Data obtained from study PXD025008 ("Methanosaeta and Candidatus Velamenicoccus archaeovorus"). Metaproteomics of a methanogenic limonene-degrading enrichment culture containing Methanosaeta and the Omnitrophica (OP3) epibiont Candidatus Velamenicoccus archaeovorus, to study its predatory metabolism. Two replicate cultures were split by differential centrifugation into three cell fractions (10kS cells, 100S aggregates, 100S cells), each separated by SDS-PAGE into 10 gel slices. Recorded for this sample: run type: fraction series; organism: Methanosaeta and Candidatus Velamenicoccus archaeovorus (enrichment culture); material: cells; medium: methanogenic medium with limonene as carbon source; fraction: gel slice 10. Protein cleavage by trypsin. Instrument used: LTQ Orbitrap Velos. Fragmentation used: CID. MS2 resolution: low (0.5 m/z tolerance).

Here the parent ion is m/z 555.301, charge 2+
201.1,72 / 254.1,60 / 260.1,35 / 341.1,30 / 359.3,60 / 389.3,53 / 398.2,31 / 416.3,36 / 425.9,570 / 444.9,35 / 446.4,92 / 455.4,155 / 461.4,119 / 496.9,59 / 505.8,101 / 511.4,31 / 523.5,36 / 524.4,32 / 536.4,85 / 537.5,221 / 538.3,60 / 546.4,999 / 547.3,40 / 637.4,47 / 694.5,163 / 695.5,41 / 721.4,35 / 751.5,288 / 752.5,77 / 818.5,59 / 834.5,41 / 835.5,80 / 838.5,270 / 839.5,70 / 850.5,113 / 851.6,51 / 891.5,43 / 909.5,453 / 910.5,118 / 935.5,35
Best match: VTASGGTFTIR - almost certain, 99%
Backbone bonds with an ion: 9 of 10
Measured neutral mass: 1108.587 Da
Order not shown by the fragments: T9-I10
Matched peaks: 201.1 b(2), 359.3 b(4), 389.3 y(3), 398.2 b(5)-18, 416.3 b(5), 446.4 y(9)-18^2, 455.4 y(9)^2 or b(6)-18, 505.8 y(10)^2, 536.4 y(4), 546.4 p-18^2, 637.4 y(5), 694.5 y(6), 695.5 y(6) 13C, 721.4 b(8), 751.5 y(7), 752.5 y(7) 13C, 838.5 y(8), 839.5 y(8) 13C, 891.5 y(9)-18, 909.5 y(9), 910.5 y(9) 13C, 935.5 b(10)